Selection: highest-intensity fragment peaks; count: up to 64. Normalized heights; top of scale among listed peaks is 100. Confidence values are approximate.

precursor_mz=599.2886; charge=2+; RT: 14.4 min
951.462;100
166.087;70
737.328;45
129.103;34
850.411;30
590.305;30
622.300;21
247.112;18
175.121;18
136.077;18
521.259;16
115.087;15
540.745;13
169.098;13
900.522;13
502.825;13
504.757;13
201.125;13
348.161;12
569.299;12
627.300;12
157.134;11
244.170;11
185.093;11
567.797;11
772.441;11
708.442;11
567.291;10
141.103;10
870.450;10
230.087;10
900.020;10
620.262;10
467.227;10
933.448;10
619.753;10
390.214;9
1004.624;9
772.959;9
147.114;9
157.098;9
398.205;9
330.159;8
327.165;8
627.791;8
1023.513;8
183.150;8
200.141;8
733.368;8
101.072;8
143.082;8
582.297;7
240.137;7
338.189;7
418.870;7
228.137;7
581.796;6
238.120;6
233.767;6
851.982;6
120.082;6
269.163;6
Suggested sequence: VM[Oxidation]TLDTMSQR
Reliability: very high, 99%
Modifications: oxidation on M2; Theoretical neutral mass: 1196.5529 Da; Precursor error: +8.1 ppm; Explained intensity: 38%; Backbone bonds with an ion: 7 of 9; From protein: Lipoprotein (C3Y92_02590, A0A4P6HIH3); Location: 229-238; Measured neutral mass: 1196.563 Da
Matched peaks:
101.07: Imm-Q
175.12: y1
247.11: b2
348.16: b3
390.21: y3
467.23: y8-H2O²⁺
521.26: y4
540.75: y9-H2O²⁺
567.29: prec-CH4SO²⁺
567.80: prec-CH4SO²⁺ isotope
622.30: y5
737.33: y6
850.41: y7
933.45: y8-H2O
951.46: y8

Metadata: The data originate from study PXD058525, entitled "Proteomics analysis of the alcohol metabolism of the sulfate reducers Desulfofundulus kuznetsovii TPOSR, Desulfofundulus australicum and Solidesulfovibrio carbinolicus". Sample details: material: cells; genotype: wild type; treatment: electron donor: ethanol; dose: 20 mM; medium: sulfate basal medium with cobalt and vitamin B12; time: mid-exponential phase. The proteins had been digested by trypsin. The mass spectrometer used was Orbitrap Exploris 480, with HCD as the fragmentation method.